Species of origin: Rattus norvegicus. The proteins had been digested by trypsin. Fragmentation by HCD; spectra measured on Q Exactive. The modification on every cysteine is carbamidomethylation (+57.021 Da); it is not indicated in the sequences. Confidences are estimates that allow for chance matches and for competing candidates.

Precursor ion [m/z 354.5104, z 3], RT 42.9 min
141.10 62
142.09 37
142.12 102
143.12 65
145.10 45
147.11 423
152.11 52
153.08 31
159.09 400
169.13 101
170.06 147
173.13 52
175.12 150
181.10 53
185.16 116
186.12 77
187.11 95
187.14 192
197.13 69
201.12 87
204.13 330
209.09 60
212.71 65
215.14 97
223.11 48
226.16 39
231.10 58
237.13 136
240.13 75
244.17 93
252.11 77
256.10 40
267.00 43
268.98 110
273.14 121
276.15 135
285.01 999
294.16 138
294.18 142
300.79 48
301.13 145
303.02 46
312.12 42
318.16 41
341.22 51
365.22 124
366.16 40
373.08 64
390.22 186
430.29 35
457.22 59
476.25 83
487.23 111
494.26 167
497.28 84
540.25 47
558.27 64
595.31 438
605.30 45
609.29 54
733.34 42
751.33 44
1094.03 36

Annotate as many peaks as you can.
147.11 [y1]; 204.13 [y2]; 390.22 [y3]; 605.30 [y5]; 294.16 [b3]; 457.22 [b4]; 558.27 [b5]; 186.12 [y2-H2O]; 187.11 [y2-NH3]; 487.23 [y4-NH3]; 751.33 [y6-NH3]; 276.15 [b3-H2O]; 540.25 [b5-H2O]; 159.09 [imm(W)]

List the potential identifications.
GVHYTNWGK
Probability: 99%

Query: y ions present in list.
y1, y2, y3 and y5.

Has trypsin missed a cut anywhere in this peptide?
No site was missed.

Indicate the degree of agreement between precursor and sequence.
That is an error of +0.3 ppm, since the calculated m/z is 354.5103.

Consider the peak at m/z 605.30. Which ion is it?
The ion y5 gives the peak at m/z 605.30; it corresponds to the last 5 residues (TNWGK), charge 1+.